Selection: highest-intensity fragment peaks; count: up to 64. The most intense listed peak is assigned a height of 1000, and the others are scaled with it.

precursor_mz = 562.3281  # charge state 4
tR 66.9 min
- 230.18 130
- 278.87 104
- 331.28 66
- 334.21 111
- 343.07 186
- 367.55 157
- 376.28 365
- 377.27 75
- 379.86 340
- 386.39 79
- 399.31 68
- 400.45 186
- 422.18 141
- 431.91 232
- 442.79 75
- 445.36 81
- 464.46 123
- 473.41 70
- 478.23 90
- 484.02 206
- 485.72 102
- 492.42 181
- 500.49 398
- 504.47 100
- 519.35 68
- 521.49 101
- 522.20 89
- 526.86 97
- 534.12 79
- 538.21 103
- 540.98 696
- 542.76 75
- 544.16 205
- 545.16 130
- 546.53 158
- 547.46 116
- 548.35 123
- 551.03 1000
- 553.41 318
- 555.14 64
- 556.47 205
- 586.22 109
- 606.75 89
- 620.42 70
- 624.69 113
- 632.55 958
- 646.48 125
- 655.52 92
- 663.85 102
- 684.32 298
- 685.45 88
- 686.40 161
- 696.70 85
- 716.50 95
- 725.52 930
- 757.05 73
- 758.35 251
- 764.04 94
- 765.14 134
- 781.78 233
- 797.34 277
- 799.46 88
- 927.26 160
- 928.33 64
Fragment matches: y1 = 376.28 | y3²⁺ = 431.91 | y4²⁺ = 500.49 | y5²⁺ = 551.03 | y6²⁺ = 632.55 | y6³⁺ = 422.18 | y7²⁺ = 725.52 | b1 = 331.28 | b3 = 556.47 | b4 = 684.32 | b5 = 797.34 | b5²⁺ = 399.31 | b6²⁺ = 492.42 | b3-H2O = 538.21 | b8²⁺ or b11³⁺ = 624.69 | y2-NH3 or y7-H2O²⁺ = 716.50 | y1+i = 377.27 | b4+i = 685.45
Assignment: [TMT6plex]-TPQQLWYTHEK[TMT6plex]K[TMT6plex] 99%
PTMs: a TMT 6/10/11-plex tag on the N-terminus, a TMT 6/10/11-plex tag on K11 and a TMT 6/10/11-plex tag on K12
Chemical formula: C96[13C]12H167N22[15N]3O26
Theoretical neutral mass: 2245.2828 Da
Precursor error: +0.2 ppm
Backbone bonds with an ion: 9 of 11
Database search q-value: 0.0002
Taxon: Homo sapiens
Observed mass: 2245.283 Da
Order not shown by the fragments: P2-Q3, E10-K11

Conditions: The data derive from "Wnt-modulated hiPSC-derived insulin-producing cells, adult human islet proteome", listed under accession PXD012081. The sample was prepared from Homo sapiens. Sample conditions: run type: fraction series; material: hiPSC-derived pancreatic endocrine cells and adult pancreatic islets (mixed in TMT pool); extract: basic pH reversed-phase peptide fraction. The proteins were cleaved with trypsin. How were the spectra acquired? On Orbitrap Fusion, using CID. MS2 resolution: low (0.5 m/z tolerance).